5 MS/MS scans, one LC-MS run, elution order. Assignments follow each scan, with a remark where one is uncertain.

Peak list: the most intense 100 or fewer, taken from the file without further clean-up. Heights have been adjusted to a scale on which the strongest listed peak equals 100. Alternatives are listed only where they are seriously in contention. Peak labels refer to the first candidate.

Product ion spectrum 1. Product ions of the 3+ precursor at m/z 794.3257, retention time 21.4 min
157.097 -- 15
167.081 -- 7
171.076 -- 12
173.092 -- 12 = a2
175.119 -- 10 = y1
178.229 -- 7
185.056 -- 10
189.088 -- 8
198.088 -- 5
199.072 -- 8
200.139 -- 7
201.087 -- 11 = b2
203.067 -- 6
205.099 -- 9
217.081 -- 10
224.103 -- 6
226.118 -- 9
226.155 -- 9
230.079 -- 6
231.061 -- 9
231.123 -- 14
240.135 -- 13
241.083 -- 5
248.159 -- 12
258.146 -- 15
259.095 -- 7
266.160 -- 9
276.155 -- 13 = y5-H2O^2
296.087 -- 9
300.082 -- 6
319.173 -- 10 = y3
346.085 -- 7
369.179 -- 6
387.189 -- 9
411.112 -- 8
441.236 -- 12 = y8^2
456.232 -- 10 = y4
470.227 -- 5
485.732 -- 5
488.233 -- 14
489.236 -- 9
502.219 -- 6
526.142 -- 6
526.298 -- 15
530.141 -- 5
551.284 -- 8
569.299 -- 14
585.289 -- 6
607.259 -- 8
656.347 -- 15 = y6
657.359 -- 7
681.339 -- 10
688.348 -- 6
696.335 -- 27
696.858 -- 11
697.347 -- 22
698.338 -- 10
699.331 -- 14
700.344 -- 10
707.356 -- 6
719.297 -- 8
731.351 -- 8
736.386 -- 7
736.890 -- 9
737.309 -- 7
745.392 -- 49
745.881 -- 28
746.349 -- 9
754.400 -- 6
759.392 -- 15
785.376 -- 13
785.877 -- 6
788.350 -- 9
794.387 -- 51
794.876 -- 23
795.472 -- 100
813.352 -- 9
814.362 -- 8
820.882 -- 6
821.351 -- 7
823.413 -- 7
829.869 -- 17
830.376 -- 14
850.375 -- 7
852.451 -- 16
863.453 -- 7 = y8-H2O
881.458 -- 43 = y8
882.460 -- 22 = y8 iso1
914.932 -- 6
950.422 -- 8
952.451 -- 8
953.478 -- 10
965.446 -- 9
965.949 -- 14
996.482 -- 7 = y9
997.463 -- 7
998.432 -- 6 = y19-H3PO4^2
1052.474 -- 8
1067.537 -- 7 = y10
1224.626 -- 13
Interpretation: AESES[+79.9663]DGQAEETADPQSLHSGR, 45% or AESESDGQAEET[+79.9663]ADPQSLHSGR, 25% or AES[+79.9663]ESDGQAEETADPQSLHSGR, 15%
The peaks do not settle the modification site.
From protein: Eukaryotic translation initiation factor 4 gamma 3 (Eif4g3, Q80XI3)
Organism: Mus musculus

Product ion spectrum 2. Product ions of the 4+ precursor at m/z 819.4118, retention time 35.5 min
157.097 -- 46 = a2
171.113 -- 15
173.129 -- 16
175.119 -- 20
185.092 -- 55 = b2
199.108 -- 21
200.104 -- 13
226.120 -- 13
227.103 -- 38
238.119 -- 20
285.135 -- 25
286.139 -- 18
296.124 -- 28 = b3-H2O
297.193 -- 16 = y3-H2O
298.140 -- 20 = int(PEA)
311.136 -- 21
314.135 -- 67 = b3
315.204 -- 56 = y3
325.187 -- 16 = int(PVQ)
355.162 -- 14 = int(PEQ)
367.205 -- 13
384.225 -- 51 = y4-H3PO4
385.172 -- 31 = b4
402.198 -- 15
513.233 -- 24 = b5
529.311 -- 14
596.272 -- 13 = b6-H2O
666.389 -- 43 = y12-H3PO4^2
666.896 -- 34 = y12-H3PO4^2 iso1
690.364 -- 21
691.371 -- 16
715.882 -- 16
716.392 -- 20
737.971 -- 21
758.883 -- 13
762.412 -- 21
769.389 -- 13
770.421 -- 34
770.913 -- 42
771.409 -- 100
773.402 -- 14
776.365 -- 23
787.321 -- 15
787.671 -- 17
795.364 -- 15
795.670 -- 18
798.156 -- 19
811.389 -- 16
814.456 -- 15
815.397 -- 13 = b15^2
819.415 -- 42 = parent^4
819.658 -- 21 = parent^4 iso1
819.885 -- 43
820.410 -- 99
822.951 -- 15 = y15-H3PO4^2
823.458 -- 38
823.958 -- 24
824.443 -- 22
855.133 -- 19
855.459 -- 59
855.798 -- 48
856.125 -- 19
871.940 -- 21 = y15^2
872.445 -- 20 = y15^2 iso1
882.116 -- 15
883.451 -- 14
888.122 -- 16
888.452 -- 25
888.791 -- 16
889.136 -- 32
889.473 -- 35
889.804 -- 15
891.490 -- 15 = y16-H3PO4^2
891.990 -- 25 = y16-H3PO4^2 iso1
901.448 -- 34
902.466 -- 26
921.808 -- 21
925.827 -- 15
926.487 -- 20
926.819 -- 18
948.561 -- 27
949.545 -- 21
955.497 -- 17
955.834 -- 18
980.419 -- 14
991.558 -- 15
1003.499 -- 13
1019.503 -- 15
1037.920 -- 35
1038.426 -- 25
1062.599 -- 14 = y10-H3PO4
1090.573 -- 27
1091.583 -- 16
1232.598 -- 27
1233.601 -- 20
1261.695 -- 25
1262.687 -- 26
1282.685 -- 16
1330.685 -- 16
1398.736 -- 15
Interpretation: SPEAQTPVQEEAKHPTDIRPPEQVKS[+79.9663]PAK, 90%
Monoisotopic mass: 3273.6031 Da
Matched intensity: 28%
From protein: Neurofilament heavy polypeptide (Nefh, P19246)
Organism: Mus musculus
Residues whose order the peaks leave open: S1-P2, T6-H14, T16-S26, P27-K29

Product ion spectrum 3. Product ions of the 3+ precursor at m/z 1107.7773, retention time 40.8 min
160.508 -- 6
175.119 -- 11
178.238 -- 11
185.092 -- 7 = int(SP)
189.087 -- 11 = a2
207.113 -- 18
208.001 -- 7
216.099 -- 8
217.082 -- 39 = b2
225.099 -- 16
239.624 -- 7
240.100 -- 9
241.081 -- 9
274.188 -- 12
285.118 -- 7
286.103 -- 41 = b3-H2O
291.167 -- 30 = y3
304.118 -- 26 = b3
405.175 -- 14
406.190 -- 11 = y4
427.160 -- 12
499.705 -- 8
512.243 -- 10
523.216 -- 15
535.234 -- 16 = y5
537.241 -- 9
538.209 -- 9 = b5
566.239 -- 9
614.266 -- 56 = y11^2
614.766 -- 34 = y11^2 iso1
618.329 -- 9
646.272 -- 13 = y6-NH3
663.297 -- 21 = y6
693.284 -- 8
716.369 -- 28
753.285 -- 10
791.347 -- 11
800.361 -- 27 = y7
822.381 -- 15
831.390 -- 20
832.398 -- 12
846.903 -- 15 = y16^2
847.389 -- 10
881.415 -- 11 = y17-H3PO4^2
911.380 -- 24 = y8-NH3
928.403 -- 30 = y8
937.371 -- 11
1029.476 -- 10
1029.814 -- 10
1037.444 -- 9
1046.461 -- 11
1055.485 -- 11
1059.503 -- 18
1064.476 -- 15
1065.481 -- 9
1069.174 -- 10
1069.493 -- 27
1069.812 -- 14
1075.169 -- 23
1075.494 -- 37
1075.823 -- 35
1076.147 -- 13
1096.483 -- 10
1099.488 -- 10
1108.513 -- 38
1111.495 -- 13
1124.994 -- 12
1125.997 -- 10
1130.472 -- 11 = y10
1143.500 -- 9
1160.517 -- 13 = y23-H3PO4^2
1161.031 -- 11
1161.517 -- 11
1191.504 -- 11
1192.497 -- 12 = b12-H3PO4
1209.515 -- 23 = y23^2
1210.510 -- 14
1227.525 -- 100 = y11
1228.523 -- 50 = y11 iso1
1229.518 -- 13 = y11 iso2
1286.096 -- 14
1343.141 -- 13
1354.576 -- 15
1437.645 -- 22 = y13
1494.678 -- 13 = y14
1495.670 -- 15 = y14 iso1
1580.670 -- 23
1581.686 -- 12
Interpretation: TDSFSNT[+79.9663]ASSPDATS[+79.9663]PTGPLPSDQHQEDSGK, 25% or TDSFSNTASS[+79.9663]PDATS[+79.9663]PTGPLPSDQHQEDSGK, 15% or TDSFS[+79.9663]NTASSPDATS[+79.9663]PTGPLPSDQHQEDSGK, 15% or TDSFSNTAS[+79.9663]SPDATS[+79.9663]PTGPLPSDQHQEDSGK, 10%
The peaks do not settle the modification site.

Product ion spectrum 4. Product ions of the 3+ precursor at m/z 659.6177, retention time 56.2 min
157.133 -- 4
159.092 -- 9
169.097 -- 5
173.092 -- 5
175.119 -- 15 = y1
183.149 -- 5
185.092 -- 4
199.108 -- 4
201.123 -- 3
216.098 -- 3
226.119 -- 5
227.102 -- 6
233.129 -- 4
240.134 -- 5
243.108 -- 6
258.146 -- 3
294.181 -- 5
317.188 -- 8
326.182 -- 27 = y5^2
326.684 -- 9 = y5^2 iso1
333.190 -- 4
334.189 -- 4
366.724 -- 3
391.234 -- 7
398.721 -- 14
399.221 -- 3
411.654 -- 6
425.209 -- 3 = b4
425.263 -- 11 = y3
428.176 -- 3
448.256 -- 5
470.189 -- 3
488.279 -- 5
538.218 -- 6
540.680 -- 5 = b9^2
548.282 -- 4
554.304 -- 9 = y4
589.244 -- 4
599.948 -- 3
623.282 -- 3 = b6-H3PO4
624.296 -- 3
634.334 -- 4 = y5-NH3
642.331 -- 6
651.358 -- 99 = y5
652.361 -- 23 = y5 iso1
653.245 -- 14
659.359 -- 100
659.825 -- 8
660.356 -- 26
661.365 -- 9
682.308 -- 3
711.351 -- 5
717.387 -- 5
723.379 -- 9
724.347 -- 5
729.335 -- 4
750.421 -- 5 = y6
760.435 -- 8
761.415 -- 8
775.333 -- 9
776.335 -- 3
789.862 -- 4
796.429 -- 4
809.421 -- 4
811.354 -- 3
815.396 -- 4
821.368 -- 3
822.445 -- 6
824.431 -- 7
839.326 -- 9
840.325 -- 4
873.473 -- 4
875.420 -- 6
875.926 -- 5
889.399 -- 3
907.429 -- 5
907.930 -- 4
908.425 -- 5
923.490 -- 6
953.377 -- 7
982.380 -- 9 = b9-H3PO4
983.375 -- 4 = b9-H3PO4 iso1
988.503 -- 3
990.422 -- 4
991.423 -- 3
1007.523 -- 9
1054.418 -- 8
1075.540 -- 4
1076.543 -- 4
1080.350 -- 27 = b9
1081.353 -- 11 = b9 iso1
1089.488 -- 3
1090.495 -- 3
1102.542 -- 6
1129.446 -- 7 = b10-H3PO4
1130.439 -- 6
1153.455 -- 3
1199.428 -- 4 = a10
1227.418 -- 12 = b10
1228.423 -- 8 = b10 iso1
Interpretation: SSIHS[+79.9663]EEDDFVPELHR, 65% or S[+79.9663]SIHSEEDDFVPELHR, 25% or SS[+79.9663]IHSEEDDFVPELHR, 10%
The peaks do not settle the modification site.
From protein: Rho GTPase-activating protein 32 (Arhgap32, Q811P8)
Organism: Mus musculus
Another precursor seems to contribute: YPIEHGIITNWDDM[+15.9949]EK (3+, m/z 659.64): y4 538.218, y5 653.245, y6 839.326, y8 1054.418

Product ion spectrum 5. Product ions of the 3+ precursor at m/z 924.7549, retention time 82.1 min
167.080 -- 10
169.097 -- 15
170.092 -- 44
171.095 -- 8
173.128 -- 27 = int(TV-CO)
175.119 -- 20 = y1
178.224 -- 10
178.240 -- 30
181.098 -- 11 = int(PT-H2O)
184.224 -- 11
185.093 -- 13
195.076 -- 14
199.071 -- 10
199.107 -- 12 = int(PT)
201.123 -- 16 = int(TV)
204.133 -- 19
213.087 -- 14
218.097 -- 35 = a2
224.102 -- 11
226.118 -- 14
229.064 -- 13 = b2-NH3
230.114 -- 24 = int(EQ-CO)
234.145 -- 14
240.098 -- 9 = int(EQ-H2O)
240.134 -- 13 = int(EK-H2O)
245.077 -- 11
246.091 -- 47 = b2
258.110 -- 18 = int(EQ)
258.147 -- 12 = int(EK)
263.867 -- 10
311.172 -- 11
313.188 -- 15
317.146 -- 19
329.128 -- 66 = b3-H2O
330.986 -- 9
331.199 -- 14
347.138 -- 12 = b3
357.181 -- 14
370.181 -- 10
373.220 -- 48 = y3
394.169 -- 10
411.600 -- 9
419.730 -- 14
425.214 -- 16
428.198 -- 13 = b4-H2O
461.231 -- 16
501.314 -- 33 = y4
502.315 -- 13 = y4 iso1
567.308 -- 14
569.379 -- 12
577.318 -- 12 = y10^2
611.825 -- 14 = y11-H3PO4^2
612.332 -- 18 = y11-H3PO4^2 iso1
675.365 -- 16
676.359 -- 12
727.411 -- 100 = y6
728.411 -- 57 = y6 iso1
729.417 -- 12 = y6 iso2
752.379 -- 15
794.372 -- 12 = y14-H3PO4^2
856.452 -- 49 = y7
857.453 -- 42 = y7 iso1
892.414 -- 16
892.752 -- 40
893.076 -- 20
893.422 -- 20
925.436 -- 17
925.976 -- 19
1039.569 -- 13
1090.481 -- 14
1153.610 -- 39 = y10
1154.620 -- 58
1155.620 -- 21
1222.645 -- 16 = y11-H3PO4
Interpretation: NMTVEQLLTGS[+79.9663]PTS[+79.9663]PTVEPEKPTR, 80% or NMTVEQLLTGSPT[+79.9663]S[+79.9663]PTVEPEKPTR, 5%
The peaks do not settle the modification site.
From protein: (E3-independent) E2 ubiquitin-conjugating enzyme UBE2O (Ube2o, Q6ZPJ3)
Organism: Mus musculus

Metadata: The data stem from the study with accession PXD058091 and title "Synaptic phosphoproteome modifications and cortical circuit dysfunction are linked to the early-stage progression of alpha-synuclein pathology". Species of origin: Mus musculus. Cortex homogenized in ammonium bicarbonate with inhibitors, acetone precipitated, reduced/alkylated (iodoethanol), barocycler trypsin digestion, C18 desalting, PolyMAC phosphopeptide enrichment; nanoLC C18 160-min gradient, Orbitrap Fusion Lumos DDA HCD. Experimental condition: strain: C57; material: sensorimotor cortex homogenate; treatment: monomeric alpha-synuclein (control); time: 3 months post-injection; extract: phosphopeptide enrichment (PolyMAC). The digestion used trypsin. The fragmentation method was HCD, and the measurements were made on Orbitrap Fusion Lumos.